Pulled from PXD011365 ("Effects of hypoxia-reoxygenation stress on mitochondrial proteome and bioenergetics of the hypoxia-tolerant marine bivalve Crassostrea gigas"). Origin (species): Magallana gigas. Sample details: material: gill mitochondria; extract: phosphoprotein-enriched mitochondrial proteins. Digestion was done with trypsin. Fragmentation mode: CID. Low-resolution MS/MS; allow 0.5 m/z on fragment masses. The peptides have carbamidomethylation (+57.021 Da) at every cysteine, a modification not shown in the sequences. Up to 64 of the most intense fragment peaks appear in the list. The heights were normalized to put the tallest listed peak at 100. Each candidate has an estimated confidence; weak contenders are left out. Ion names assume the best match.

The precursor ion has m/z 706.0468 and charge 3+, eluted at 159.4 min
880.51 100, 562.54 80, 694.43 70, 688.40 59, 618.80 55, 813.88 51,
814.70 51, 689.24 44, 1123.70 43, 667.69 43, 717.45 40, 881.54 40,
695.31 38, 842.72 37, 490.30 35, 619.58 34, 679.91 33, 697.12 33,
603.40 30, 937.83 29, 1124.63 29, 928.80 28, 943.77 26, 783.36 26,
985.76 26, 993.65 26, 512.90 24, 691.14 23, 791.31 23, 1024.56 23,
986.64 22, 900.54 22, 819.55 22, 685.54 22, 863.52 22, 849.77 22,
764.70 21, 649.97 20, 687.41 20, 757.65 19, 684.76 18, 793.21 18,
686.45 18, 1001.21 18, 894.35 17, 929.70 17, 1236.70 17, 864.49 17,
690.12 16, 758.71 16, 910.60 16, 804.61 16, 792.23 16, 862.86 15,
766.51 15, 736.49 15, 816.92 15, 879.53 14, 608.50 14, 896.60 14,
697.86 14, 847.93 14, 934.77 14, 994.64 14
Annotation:
| m/z | ion |
|---|---|
| 490.30 | y5+ |
| 603.40 | y6+ |
| 717.45 | y7+ |
| 880.51 | y8+ |
| 993.65 | y9+ |
| 667.69 | y12++ |
| 937.83 | y17++ |
| 896.60 | b8+ |
| 1024.56 | b9+ |
| 512.90 | b9++ |
| 1123.70 | b10+ |
| 562.54 | b10++ |
| 1236.70 | b11+ |
| 618.80 | b11++ |
| 757.65 | b13++ |
| 813.88 | b14++ |
| 842.72 | b15++ |
| 985.76 | b18++ |
| 766.51 | b7-NH3+ |
| 879.53 | b8-NH3+ |
| 928.80 | b17++ or y17-H2O++ |
| 881.54 | y8+ M+1 |
| 994.64 | y9+ M+1 |
| 1124.63 | b10+ M+1 |
Candidate: LEIVDNVIQVLYNLGDGNK, 0.99
Modified residues: none
Theoretical neutral mass: 2115.1212 Da
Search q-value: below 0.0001
Order not shown by the fragments: L1-E2, I3-V7, D16-N18